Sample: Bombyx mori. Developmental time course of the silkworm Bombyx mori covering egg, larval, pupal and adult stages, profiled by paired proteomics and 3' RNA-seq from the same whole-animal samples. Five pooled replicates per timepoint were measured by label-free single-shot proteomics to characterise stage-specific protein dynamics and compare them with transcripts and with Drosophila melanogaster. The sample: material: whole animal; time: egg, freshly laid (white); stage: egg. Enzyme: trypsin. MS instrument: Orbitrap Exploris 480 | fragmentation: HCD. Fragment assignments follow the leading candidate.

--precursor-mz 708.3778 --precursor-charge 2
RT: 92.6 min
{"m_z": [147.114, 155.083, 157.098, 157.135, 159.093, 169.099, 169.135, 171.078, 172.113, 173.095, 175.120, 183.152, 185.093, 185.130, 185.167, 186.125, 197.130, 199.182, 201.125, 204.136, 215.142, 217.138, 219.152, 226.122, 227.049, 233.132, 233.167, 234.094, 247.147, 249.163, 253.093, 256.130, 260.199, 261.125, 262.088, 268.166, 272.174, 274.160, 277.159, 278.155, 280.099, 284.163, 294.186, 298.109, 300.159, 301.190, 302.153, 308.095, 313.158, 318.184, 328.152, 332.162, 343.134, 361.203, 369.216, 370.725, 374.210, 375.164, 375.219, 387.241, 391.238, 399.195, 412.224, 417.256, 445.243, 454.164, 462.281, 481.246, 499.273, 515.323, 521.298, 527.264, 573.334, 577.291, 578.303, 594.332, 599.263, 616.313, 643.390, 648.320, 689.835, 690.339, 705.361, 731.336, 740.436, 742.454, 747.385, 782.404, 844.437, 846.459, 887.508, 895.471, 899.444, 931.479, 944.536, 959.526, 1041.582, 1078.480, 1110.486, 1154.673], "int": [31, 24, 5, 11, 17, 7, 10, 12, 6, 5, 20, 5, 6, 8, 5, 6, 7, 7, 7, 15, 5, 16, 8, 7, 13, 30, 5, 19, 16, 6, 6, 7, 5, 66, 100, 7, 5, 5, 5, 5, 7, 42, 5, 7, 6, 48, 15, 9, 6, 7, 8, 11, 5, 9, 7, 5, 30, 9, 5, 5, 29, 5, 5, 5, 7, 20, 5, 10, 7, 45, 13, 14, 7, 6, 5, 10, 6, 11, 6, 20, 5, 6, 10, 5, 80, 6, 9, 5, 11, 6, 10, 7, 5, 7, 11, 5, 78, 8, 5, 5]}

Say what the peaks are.
147.114: y1 +K
260.199: y2 +I
515.323: y5 +PSA
643.390: y7 +GA
740.436: y8 +P
370.725: y8^2
887.508: y9 +F
944.536: y10 +G
1041.582: y11 +P
521.298: y11^2
1154.673: y12 +L
262.088: b2 +TC(+57.02)
234.094: a2
226.122: internal PGA
256.130: internal APS
268.166: internal LPG
302.153: internal PGF
369.216: internal PSAI
481.246: internal PGAPSA
527.264: internal PGFPGA

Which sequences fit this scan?
- TC(+57.02)LPGFPGAPSAIK: very strong, 99%